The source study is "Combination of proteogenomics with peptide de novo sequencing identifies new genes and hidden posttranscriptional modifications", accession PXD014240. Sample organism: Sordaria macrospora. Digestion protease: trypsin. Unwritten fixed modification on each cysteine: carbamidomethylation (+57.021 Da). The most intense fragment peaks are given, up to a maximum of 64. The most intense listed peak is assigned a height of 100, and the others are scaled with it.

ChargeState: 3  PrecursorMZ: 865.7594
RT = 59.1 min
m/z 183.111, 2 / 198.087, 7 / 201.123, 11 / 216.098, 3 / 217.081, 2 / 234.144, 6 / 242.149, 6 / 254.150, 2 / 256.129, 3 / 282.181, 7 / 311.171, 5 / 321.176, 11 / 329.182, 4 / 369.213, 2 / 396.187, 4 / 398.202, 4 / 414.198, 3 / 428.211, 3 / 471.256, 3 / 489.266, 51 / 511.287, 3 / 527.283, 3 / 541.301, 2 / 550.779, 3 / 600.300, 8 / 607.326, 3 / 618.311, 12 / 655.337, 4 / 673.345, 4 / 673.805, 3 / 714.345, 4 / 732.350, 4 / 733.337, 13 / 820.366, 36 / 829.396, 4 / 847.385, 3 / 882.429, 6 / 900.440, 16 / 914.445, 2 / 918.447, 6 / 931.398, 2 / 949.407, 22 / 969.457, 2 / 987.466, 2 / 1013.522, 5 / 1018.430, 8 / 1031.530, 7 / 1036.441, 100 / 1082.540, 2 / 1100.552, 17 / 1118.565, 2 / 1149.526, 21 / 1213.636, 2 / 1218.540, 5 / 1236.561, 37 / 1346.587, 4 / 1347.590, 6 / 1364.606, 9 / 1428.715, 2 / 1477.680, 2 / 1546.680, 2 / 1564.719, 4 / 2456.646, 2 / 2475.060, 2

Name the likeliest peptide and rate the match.
ISVSSAQSSALSLQSISESDEPASSK, near certain

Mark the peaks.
{"1036.44": "y10", "489.27": "y5", "1236.56": "y12", "820.37": "y8", "949.41": "y9", "1149.53": "y11", "1100.55": "b12-H2O", "900.44": "b10-H2O", "733.34": "y7", "618.31": "y6", "201.12": "b2", "321.18": "y3", "1364.61": "y13", "1018.43": "y10-H2O", "600.30": "y6-H2O", "282.18": "b3-H2O", "198.09": "internal-QS-H2O", "1031.53": "b11", "918.45": "b10", "234.14": "y2", "1347.59": "y13-NH3", "242.15": "internal-LQ", "311.17": "internal-SLQ-H2O", "1013.52": "b11-H2O", "1218.54": "y12-H2O", "1564.72": "y15", "329.18": "internal-SLQ", "673.35": "b7", "1346.59": "y13-H2O", "655.34": "b7-H2O", "829.40": "b9-H2O", "673.81": "y13-H2O++", "256.13": "internal-PAS", "471.26": "y5-H2O", "527.28": "b6-H2O", "216.10": "internal-QS", "1118.57": "b12", "183.11": "b2-H2O", "1213.64": "b13-H2O", "1477.68": "y14", "1428.72": "b15-H2O", "931.40": "y9-H2O", "217.08": "internal-SE", "369.21": "b4-H2O"}

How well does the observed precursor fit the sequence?
Theoretical m/z 865.7592; mass error +0.2 ppm.

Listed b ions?
b2, b7, b10, b11 and b12.

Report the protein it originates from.
AMP-activated protein kinase glycogen-binding domain-containing protein (SMACR_07073, A0A8S8ZLW7), residues 1125 to 1150.

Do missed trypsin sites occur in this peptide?
Zero missed sites.